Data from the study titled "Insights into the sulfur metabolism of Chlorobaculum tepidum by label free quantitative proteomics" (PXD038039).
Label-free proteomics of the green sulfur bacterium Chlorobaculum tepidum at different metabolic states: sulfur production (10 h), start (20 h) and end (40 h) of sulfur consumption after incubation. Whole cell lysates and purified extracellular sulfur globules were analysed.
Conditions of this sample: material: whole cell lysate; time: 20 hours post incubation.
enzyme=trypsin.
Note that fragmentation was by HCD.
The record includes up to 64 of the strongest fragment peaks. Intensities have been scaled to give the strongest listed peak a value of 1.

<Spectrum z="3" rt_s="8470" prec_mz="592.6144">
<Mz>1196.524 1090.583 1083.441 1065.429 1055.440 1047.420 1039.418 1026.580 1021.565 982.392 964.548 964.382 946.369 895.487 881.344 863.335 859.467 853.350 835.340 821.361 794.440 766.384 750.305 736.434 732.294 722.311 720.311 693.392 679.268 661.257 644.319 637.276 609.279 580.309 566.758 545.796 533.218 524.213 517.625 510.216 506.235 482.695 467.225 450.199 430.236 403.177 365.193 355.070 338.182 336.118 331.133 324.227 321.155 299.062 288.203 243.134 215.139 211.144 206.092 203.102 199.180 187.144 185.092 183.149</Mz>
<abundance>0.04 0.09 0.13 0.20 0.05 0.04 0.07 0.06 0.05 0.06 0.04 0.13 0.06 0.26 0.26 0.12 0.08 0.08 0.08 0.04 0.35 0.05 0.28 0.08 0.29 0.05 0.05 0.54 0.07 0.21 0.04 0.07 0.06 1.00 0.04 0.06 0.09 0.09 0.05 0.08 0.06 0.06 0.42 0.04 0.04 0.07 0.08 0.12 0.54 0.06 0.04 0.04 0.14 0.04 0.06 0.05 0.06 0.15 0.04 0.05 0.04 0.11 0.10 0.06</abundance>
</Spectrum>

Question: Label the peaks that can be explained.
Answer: 338.18 y_2 +YR | 467.23 y_3 +E | 580.31 y_4 +L | 693.39 y_5 +L | 794.44 y_6 +T | 895.49 y_7 +T | 766.38 y_12^2+ | 679.27 b_5 | 750.31 b_6 +A | 881.34 b_7 +M | 982.39 b_8 +T | 1083.44 b_9 +T | 1196.52 b_10 +L | 321.16 y_2-NH3 | 450.20 y_3-NH3 | 661.26 b_5-H2O | 331.13 b_5-H2O^2+ | 732.29 b_6-H2O | 863.34 b_7-H2O | 964.38 b_8-H2O | 482.70 b_8-H2O^2+ | 1065.43 b_9-H2O | 533.22 b_9-H2O^2+ | 722.31 a_6 | 853.35 a_7 | 1055.44 a_9 | 185.09 internal-TT-H2O | 187.14 internal-TL-CO | 203.10 internal-TT | 215.14 internal-TL | 243.13 internal-LE | 506.24 internal-YRDA

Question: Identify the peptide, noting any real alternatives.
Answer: EDYRDAMTTLLEYR (0.99)
Probable second peptide in the scan: YGDISFLTLR, charge 2, m/z 592.82; its peaks: 288.20 y_2 | 336.12 b_3 | 736.43 y_6 | 964.55 y_8 | 1021.57 y_9